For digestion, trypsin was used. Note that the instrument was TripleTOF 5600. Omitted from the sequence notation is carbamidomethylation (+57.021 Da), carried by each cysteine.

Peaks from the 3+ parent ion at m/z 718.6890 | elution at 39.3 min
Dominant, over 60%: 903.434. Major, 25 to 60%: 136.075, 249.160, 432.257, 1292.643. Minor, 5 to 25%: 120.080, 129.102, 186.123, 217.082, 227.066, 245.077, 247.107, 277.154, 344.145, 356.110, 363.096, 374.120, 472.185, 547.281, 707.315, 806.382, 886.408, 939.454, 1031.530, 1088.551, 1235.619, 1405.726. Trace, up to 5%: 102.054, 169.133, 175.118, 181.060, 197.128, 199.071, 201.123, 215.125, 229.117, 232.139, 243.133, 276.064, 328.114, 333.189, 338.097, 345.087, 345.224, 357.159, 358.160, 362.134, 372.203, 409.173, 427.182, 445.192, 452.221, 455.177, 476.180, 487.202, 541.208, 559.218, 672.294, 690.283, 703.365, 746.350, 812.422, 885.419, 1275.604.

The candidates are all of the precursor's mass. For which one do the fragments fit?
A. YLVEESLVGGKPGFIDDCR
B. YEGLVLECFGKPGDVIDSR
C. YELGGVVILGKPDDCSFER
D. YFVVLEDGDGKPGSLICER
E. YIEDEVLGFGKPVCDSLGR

E, namely YIEDEVLGFGKPVCDSLGR. Ion types: b and y; matched: 3 for A, 1 for B, 1 for C, 1 for D and 17 for E.

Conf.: 99%
Assigned peaks: Imm-E (102.054), Imm-F (120.080), Imm-Y (136.075), int(PV-CO) (169.133), y1 (175.118), int(GK) (186.123), int(PV) (197.128), int(SL) (201.123), int(ED-CO) (217.082), int(ED-H2O) (227.066), int(EV) (229.117), y2 (232.139), int(IE) (243.133), int(ED) (245.077), a2 (249.160), int(CD) (276.064), b2 (277.154), int(DEV) (344.145), int(CDS-H2O) (345.087), y3 (345.224), int(EDE-H2O) (356.110), int(PVC) (357.159), int(IED) (358.160), int(CDS) (363.096), int(EDE) (374.120), y4 (432.257), y8²⁺ (452.221), int(PVCD) (472.185), int(CDSL) (476.180), int(IEDE) (487.202), y5 (547.281), int(PVCDS) (559.218), y6-NH3 (690.283), y13²⁺ (703.365), y6 (707.315), y7 (806.382), y8-H2O (885.419), y8-NH3 (886.408), y8 (903.434), y17²⁺ (939.454), y9 (1031.530), y10 (1088.551), y11 (1235.619), y12-NH3 (1275.604), y12 (1292.643), y13 (1405.726)